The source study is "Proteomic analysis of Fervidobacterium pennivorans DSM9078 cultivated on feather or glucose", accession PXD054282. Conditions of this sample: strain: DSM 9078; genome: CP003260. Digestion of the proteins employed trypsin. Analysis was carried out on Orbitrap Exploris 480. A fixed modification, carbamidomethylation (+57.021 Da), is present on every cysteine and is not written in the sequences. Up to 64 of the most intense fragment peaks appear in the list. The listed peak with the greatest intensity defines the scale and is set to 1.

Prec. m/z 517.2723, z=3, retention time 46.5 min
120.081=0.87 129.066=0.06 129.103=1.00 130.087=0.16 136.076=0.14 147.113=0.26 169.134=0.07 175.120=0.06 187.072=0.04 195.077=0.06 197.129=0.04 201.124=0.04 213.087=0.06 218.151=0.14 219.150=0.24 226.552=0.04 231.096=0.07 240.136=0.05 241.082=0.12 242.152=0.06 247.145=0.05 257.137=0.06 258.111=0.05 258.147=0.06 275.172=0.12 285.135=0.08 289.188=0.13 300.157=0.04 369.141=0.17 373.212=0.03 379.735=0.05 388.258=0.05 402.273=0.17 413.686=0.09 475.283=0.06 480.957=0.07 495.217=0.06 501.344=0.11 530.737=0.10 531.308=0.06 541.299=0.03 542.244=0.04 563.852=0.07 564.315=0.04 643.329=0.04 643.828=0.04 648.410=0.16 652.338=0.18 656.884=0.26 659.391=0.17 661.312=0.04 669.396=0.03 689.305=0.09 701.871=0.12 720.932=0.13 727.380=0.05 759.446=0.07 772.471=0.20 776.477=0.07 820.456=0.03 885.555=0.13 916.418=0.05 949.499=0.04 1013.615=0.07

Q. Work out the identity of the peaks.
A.
- y1-H2O, 129.103
- imm(F), 120.081
- y1, 147.113
- a2, 219.150
- y11(2+), 652.338
- y1-NH3, 130.087
- y2, 218.151
- y3, 275.172
- y12(2+), 701.871
- y3-NH3, 258.147
- internal-IGA, 242.152
- y4, 388.258
- b2, 247.145
- y11-NH3(2+), 643.828
- y11-H2O(2+), 643.329
- y2-NH3, 201.124

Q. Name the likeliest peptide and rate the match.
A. FVERFPEEQIGAK
Posterior probability: 99%
Looks chimeric with: EEQFVLAAK (2+), giving y3 289.188, y4 402.273, y5 501.344, y6 648.410